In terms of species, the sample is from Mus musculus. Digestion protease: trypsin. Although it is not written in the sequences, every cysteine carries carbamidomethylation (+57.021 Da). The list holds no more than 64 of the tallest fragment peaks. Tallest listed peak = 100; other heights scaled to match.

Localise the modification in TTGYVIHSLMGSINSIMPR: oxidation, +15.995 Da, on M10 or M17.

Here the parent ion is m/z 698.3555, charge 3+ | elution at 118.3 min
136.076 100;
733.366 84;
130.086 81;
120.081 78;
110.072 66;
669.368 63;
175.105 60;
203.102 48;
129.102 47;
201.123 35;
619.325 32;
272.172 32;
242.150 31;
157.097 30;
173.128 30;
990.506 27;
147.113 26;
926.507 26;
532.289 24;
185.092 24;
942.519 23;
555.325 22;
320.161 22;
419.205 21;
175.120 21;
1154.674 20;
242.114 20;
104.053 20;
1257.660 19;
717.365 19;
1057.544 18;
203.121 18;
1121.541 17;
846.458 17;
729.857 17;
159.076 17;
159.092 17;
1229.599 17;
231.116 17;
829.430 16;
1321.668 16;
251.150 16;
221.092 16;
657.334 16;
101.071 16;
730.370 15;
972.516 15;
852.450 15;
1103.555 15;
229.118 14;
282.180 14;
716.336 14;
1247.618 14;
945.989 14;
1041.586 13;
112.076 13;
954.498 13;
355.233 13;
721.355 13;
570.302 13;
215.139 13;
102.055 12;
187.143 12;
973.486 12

The location is M17: TTGYVIHSLMGSINSIM[+15.9949]PR. There is a fit between y5 at 619.325, y6 at 733.366 and y9 at 990.506 and M17, and none between y5 at 619.325, y6 at 733.366 and y9 at 990.506 and M10.

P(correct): 99%
Fragment annotation: 104.053 immonium M; 110.072 immonium H; 136.076 immonium Y; 159.076 TG internal; 173.128 SL-CO internal; 175.105 a2; 175.120 y1; 185.092 b2-H2O; 201.123 SL internal; 203.102 b2; 221.092 GY internal; 242.114 b3-H2O; 251.150 IH internal; 272.172 y2; 320.161 GYV internal; 419.205 y3; 532.289 y4; 555.325 y5-CH4SO; 619.325 y5; 669.368 y6-CH4SO; 716.336 y6-NH3; 721.355 y13-NH3^2; 729.857 y13^2; 733.366 y6; 829.430 y7-NH3; 846.458 y7; 926.507 y9-CH4SO; 945.989 y17^2; 954.498 b9-H2O; 972.516 b9; 973.486 y9-NH3; 990.506 y9; 1057.544 y10-CH4SO; 1103.555 b10; 1121.541 y10; 1229.599 b12-H2O; 1247.618 b12; 1257.660 y12-CH4SO; 1321.668 y12
Probable co-eluting peptide: LQLVLEHFLQR [z=2] - 242.150 b2; 355.233 b3; 942.519 y7; 1041.586 y8; 1154.674 y9